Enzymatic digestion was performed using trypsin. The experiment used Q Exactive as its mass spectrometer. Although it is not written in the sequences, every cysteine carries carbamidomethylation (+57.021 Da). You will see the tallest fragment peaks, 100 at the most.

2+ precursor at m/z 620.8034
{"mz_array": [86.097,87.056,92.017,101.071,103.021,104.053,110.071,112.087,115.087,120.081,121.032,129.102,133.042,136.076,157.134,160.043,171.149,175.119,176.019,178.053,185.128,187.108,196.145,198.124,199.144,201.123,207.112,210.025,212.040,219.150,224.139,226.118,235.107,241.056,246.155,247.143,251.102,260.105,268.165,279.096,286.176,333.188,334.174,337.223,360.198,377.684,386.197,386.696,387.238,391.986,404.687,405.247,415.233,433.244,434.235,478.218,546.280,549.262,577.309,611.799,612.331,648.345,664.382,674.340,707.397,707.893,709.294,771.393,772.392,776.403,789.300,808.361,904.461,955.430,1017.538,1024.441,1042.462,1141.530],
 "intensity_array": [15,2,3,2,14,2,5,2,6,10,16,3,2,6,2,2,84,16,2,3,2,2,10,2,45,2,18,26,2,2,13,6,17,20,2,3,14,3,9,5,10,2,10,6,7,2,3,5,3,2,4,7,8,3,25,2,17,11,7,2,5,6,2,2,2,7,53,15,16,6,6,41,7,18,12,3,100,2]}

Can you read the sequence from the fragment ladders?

From precursor m/z 620.8034 and charge 2+, the neutral mass comes to 1239.592 Da.

y series, C-terminal residue first, counted from water plus a proton (19.018):
y1 175.119: +156.101 = R
y3 333.188: +158.069 = a gap, perhaps A + S, or G + T
y4 434.235: +101.047 = T
y5 549.262: +115.027 = D
y6 709.294: +160.032 = C(+57.02)
y7 808.361: +99.067 = V
y8 955.430: +147.069 = F
y9 1042.462: +87.032 = S
y10 1141.530: +99.068 = V
Delta (MH+ - last y): 99.07 = V

The b-ion series, read from the N-terminus, with a start of 1.007 (one proton):
b2 199.144: +198.137 = perhaps V + V
b3 286.176: +87.032 = S
b4 433.244: +147.068 = F

The steps fix VVSFVCDT[158.069 Da]R, where a mass stands for residues that they leave open.

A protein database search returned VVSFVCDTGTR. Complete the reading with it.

158.069 = GT (calculated 158.069)
Calculated mass 1239.592 Da; observed 1239.592 Da.

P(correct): 0.99
Annotation: y1 (175.119), y3 (333.188), y4 (434.235), y5 (549.262), y6 (709.294), y7 (808.361), y7++ (404.687), y8 (955.430), y8++ (478.218), y9 (1042.462), y10 (1141.530), b2 (199.144), b3 (286.176), b4 (433.244), b3-H2O (268.165), b4-H2O (415.233), a2 (171.149), a4 (405.247), parent-H2O++ (611.799), int VS (187.108), int SF-CO (207.112), int FV-CO (219.150), int SF (235.107), int FV (247.143), int VC (260.105), int VSF (334.174), immonium R-NH3 (112.087), immonium F (120.081), immonium C(cam) (133.042)
Likely co-fragmented peptide: DYMQHNPSNPQWANR, charge 3, m/z 619.94; its peaks: b2 (279.096), y3 (360.198), y4 (546.280), y5 (674.340), y6 (771.393), b6 (789.300)